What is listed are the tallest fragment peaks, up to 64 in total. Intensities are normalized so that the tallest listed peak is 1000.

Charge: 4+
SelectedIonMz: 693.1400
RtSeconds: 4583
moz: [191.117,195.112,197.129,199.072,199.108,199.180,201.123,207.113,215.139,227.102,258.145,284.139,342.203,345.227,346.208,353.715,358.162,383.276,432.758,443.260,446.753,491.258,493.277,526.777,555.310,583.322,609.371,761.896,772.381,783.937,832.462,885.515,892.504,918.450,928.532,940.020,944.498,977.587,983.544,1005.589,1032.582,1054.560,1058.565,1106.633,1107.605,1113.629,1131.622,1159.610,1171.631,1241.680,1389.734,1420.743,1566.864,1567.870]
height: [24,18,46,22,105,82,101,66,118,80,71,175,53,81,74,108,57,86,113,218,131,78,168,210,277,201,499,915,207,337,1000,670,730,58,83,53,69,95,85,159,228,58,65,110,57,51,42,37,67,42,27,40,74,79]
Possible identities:
1) IRIPEPWITPPDLQEKIHIFAQK | 99%
PTMs: none
Calculated monoisotopic mass: 2768.5378 Da
Precursor mass error: -2.5 ppm
Protein: Zinc finger protein RFP (Trim27, Q62158)
Order taken from the database: I1-I3, P4-E5, P11-I19, A21-K23
Peaks accounted for: 195.112 [int. PP], 197.129 [int. IT-H2O], 199.108 [int. TP], 215.139 [int. IT], 227.102 [int. PE], 258.145 [y2-NH3], 284.139 [int. PW], 346.208 [y3], 353.715 [b6²⁺], 383.276 [b3], 446.753 [b7²⁺], 493.277 [y4], 555.310 [y14³⁺], 609.371 [b5], 783.937 [y13²⁺], 832.462 [y14²⁺], 892.504 [b7], 977.587 [a8], 1005.589 [b8], 1106.633 [b9], 1566.864 [y13], 1567.870 [y13 isotope]

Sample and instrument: The sample is from Mus musculus. Conditions of this sample: material: nuclear extract; extract: GFP-trap immunoprecipitate. The protein sample was treated with trypsin for digestion. The fragmentation method was HCD, and the measurements were made on Q Exactive HF-X.